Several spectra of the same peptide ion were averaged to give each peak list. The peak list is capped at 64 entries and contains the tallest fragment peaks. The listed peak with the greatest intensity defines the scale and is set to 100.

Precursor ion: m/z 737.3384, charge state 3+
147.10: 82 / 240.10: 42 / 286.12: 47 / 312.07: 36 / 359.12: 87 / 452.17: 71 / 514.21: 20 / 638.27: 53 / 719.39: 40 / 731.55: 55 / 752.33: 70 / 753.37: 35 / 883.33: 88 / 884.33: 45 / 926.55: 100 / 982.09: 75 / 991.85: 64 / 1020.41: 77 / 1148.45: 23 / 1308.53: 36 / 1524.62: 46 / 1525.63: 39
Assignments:
m/z 147.10: y1 +K
m/z 452.17: y4 +GTF
m/z 638.27: y5 +W
m/z 752.33: y6 +N
m/z 883.33: y7 +M
m/z 1020.41: y8 +H
m/z 1148.45: y9 +Q
m/z 1308.53: y10 +C(cam)
m/z 719.39: y11^2 +E
m/z 1524.62: y12 +S
m/z 926.55: y15^2 +EVV
m/z 359.12: b3 +TKE
m/z 731.55: p-H2O^3
m/z 753.37: y6+i
m/z 884.33: y7+i
m/z 1525.63: y12+i
Top candidate: TKEEVVSEC(cam)QHMNWGTFK [99%]
Molecular formula: C95H144N26O31S2
Calculated mass: 2208.9932 Da
Bonds covered: 11 of 17

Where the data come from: Organism(s): Zea mays. Acquired with HCD fragmentation. Fragment masses are of low resolution, good to about 0.5 m/z.